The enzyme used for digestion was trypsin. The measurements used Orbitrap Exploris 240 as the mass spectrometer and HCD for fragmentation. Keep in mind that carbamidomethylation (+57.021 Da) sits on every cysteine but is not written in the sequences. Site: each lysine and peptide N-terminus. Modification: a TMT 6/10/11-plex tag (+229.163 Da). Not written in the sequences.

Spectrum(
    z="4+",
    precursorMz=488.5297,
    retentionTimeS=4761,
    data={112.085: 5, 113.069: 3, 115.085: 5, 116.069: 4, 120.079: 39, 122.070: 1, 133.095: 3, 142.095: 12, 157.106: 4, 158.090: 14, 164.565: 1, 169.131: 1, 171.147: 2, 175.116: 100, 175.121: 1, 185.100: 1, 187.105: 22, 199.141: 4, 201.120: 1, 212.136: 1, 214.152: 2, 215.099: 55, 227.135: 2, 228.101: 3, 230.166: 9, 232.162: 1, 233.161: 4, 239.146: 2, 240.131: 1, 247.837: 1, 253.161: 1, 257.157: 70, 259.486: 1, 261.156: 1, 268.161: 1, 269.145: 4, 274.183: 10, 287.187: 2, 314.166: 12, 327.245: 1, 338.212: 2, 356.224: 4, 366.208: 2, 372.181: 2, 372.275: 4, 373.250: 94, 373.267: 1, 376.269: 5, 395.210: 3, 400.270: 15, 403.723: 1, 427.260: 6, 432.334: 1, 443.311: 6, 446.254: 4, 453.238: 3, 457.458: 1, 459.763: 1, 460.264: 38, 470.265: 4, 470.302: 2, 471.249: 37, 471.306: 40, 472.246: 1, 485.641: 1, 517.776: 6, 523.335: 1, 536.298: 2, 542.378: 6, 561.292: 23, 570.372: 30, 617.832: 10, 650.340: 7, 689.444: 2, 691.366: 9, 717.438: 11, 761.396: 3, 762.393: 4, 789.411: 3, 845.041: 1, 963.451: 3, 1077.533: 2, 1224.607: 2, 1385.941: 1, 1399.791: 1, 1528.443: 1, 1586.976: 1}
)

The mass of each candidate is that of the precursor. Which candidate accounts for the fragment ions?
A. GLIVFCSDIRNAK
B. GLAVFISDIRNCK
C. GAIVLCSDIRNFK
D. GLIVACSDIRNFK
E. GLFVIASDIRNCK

B; GLAVFISDIRNCK.

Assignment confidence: 0.99
Peak labels: 376.269 = y1 | 536.298 = y2 | 650.340 = y3 | 403.723 = y4^2 | 460.264 = y5^2 | 517.776 = y6^2 | 561.292 = y7^2 | 617.832 = y8^2 | 691.366 = y9^2 | 287.187 = b1 | 400.270 = b2 | 471.306 = b3 | 570.372 = b4 | 717.438 = b5 | 789.411 = y4-17 | 395.210 = y4-17^2 | 372.275 = a2 | 443.311 = a3 | 542.378 = a4 | 689.444 = a5 | 472.246 = internal SDIR | 112.085 = immonium R-17 | 120.079 = immonium F | 230.166 = cleaved tag